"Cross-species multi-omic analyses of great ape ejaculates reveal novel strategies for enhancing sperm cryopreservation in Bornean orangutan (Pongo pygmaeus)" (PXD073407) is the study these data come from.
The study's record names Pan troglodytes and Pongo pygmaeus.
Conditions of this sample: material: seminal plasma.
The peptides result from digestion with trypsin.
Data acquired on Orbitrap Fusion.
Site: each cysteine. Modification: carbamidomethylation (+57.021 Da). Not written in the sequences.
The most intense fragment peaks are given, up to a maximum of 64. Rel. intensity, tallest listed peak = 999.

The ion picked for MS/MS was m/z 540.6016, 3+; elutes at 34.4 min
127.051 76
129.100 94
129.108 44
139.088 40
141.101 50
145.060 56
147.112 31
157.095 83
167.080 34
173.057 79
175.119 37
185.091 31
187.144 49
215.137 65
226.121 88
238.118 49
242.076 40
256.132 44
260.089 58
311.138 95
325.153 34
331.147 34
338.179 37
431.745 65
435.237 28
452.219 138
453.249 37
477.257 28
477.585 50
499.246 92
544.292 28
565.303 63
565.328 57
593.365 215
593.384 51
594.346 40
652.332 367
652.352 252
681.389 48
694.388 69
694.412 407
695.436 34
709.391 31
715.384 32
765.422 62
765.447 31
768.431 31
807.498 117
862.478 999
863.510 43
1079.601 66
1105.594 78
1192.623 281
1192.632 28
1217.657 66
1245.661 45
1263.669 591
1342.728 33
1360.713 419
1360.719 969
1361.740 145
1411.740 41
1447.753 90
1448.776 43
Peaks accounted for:
| m/z | ion |
|---|---|
| 175.119 | y(1) +R |
| 338.179 | y(2) +Y |
| 452.219 | y(3) +N |
| 565.303 | y(4) +I |
| 652.332 | y(5) +S |
| 765.422 | y(6) +I |
| 862.478 | y(7) +P |
| 431.745 | y(7)²⁺ |
| 1105.594 | y(9) +S(+27.99)K |
| 1192.632 | y(10) +S |
| 1263.669 | y(11) +A |
| 1360.719 | y(12) +P |
| 1447.753 | y(13) +S |
| 173.057 | b(2) +GD |
| 260.089 | b(3) +S |
| 544.292 | y(9)-H2O²⁺ |
| 1245.661 | y(11)-H2O |
| 1342.728 | y(12)-H2O |
| 715.384 | y(13)-H2O²⁺ |
| 242.076 | b(3)-H2O |
| 145.060 | a(2) |
| 157.095 | internal SP-CO |
| 167.080 | internal SP-H2O |
| 185.091 | internal SP |
Shortlist: {"GDSPASS(+27.99)KPISINYR": "medium", "GDSPAS(+27.99)SKPISINYR": "very low"}
Positional isomers that this scan does not fully resolve.